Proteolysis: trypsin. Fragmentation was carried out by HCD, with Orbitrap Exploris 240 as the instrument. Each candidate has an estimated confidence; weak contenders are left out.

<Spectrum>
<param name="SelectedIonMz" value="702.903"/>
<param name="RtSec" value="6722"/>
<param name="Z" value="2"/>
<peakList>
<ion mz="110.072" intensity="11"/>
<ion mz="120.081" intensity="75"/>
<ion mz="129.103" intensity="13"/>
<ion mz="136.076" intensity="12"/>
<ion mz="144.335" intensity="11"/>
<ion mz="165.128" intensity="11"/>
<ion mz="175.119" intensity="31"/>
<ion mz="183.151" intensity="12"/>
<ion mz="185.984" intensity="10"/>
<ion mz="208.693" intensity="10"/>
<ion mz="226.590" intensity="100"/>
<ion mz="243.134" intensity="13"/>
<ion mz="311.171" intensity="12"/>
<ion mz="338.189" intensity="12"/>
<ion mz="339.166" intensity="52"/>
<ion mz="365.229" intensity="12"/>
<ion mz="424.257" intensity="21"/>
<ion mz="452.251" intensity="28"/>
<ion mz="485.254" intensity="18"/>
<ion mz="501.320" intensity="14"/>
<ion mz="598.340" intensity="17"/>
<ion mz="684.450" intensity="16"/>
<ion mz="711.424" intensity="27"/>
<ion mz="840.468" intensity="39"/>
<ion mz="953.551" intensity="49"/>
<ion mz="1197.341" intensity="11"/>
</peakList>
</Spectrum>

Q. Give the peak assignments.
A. 120.081: imm. F, 339.166: b4, 953.551: y7, 840.468: y6, 175.119: y1, 452.251: b5, 711.424: y5, 424.257: a5, 485.254: y3, 598.340: y4, 243.134: internal LE, 311.171: a4, 338.189: y2, 136.076: imm. Y

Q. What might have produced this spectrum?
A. [Gln->pyro-Glu]-QGLGLLELLFYR (very high, 99%)

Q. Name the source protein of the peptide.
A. Nuclear pore complex protein NUP85 (NUP85, Q8RXH2), residues 489 to 500 (shared; other genes: 1).